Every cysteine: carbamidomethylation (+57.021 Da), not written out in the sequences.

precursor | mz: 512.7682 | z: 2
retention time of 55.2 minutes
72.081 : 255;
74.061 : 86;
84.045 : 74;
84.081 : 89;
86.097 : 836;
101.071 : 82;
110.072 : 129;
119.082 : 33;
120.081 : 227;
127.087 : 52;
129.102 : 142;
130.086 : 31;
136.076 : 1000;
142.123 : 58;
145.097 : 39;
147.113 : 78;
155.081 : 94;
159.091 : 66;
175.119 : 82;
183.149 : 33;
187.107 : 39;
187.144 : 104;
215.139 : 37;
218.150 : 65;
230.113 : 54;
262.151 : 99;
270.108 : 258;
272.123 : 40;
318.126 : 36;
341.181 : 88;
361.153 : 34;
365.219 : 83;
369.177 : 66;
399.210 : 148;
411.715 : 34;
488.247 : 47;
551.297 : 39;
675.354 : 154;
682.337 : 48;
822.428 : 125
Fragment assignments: 74.061 = Imm-T, 84.045 = Imm-Q-NH3, 84.081 = Imm-K-NH3, 86.097 = Imm-L/I, 101.071 = Imm-Q, 120.081 = Imm-F, 129.102 = y1-H2O, 130.086 = y1-NH3, 147.113 = y1, 159.091 = Imm-W, 187.144 = a2, 215.139 = b2, 218.150 = y2, 361.153 = int. TQM, 365.219 = y3, 551.297 = y4, 682.337 = y5
ID: ITQMWFAK
Probability correct: 0.99
Runners-up: none close
Error: +0.7 ppm
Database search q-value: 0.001
Neutral mass: 1023.522 Da

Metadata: Enzymatic digestion was performed using trypsin. Which instrument and fragmentation? Q Exactive and HCD.